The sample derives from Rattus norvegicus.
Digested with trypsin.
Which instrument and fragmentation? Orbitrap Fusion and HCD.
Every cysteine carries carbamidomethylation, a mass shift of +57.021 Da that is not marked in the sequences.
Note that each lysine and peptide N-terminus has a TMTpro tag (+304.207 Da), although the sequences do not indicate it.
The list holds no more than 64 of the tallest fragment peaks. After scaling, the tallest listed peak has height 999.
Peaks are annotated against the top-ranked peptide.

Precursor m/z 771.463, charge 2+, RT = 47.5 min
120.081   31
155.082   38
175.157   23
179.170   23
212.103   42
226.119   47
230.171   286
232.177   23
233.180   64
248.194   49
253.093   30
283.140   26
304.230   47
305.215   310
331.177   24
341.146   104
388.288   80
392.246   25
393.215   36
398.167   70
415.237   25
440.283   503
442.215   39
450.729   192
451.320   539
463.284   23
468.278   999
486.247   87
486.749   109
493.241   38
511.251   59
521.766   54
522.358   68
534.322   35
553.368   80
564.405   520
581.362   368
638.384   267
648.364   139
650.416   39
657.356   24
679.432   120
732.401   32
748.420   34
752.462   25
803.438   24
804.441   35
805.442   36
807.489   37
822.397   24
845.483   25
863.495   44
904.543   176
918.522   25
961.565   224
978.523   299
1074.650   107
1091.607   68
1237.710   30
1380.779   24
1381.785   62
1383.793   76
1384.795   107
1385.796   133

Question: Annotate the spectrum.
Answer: internal GP at 155.08 | internal PQ at 226.12 | internal GPQ at 283.14 | tag ion at 305.22 | internal PQD at 341.15 | internal GPQD at 398.17 | a1+ at 440.28 | y1+ at 451.32 | b1+ at 468.28 | a2+ at 553.37 | y2+ at 564.41 | b2+ at 581.36 | b3+ at 638.38 | y3+ at 679.43 | y4+ at 807.49 | b5-H2O+ at 845.48 | b5+ at 863.50 | y5+ at 904.54 | y6+ at 961.57 | b6+ at 978.52 | y7+ at 1074.65 | b7+ at 1091.61

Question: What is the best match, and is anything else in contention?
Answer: YLGPQDLK [firm]

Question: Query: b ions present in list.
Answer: b1, b2, b3, b5, b6 and b7.

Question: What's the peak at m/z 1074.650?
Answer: You are looking at y7+ at m/z 1074.650, which corresponds to the last 7 residues (LGPQDLK), charge 1+.

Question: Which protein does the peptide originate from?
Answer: Ankyrin-3 (Ank3, O70511), residues 891 to 898.